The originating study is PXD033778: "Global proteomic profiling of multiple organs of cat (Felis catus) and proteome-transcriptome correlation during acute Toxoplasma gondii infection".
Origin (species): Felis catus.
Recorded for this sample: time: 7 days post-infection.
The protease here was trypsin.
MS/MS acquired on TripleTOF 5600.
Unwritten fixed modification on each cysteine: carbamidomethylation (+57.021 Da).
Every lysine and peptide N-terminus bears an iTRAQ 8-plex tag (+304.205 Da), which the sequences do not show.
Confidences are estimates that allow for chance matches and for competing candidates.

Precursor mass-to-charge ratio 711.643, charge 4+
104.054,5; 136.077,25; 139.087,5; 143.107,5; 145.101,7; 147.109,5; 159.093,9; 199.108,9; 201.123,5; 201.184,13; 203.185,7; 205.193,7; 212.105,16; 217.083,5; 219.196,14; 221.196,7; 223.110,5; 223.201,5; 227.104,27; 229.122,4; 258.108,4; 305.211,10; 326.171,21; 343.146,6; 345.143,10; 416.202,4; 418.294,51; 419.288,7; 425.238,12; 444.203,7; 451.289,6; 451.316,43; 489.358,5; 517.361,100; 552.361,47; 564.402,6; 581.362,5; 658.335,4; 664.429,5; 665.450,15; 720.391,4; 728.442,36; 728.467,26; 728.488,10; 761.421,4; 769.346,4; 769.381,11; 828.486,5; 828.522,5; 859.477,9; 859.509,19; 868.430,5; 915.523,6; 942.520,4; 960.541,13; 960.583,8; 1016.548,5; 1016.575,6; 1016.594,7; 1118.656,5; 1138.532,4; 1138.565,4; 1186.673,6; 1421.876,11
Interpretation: LVPNMTPEVVSEQVTSYLTK
Match probability: 99%
Alternatives: none in contention
PTMs: only the fixed ones; Intensity explained: 63%; Observed mass: 2842.543 Da; Order taken from the database: P3-N4, P7-V14, T15-S16
Fragment ions:
- imm(M), 104.054
- imm(Y), 136.077
- internal TP, 199.108
- internal VT, 201.123
- internal PN, 212.105
- internal SE, 217.083
- internal PE, 227.104
- internal EQ, 258.108
- tag ion, 305.211
- internal PEV, 326.171
- internal PNM, 343.146
- internal SEQ, 345.143
- b1, 418.294
- internal PEVV, 425.238
- y1, 451.316
- b2, 517.361
- y2, 552.361
- y3, 665.450
- b4, 728.467
- y4, 828.522
- b5, 859.509
- y14 2+, 942.520
- b6, 960.541
- y6, 1016.594